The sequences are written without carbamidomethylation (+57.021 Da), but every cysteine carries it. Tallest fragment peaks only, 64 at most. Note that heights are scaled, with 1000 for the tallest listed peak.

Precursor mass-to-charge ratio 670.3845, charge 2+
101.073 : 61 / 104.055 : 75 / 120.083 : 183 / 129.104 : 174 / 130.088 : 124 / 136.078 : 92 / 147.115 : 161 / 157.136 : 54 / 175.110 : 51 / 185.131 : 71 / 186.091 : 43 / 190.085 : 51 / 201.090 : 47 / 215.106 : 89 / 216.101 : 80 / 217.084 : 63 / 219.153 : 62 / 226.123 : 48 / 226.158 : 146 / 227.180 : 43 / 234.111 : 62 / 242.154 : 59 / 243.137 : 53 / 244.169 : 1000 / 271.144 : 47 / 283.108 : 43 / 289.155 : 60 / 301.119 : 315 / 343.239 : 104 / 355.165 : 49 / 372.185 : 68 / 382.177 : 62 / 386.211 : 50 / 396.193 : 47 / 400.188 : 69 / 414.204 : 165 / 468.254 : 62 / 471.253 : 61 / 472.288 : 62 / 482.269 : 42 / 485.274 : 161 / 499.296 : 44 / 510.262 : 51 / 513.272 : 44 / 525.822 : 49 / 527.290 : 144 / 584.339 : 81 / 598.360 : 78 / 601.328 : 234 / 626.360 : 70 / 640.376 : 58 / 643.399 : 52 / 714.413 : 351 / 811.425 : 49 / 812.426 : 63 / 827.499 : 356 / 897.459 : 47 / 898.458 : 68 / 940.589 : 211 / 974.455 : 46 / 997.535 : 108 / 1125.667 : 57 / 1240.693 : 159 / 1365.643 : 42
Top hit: VN[Deamidated]GQLLIEEVPK (99%)
Mods: deamidation on N2; Chemical formula: C60H102N14O20; Theoretical neutral mass: 1338.7395 Da; Precursor error: +11.2 ppm; Bonds covered: 10 of 11; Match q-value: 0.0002; Species: Brochothrix thermosphacta; Order not fixed by the main ion series: G3-Q4
Fragment annotation:
147.12 y1
244.17 y2
343.24 y3
472.29 y4
601.33 y5
714.41 y6
827.50 y7
940.59 y8
1125.67 y10
1240.69 y11
215.11 b2
400.19 b4
513.27 b5
626.36 b6
997.54 b9
129.10 y1-H2O
130.09 y1-NH3
226.16 y2-H2O
525.82 y9-H2O++
382.18 b4-H2O
598.36 a6
186.09 int GQ
227.18 int LL
242.15 int QL
243.14 int IE
301.12 int N[Deamidated]GQ
414.20 int N[Deamidated]GQL
471.25 int IEEV
101.07 immonium Q

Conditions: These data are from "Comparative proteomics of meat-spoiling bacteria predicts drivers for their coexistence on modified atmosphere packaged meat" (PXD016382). Sample details: material: bacterial cells; medium: meat simulation medium; time: exponential growth phase. The protease used was trypsin. Fragmentation: HCD; instrument: Q Exactive HF-X.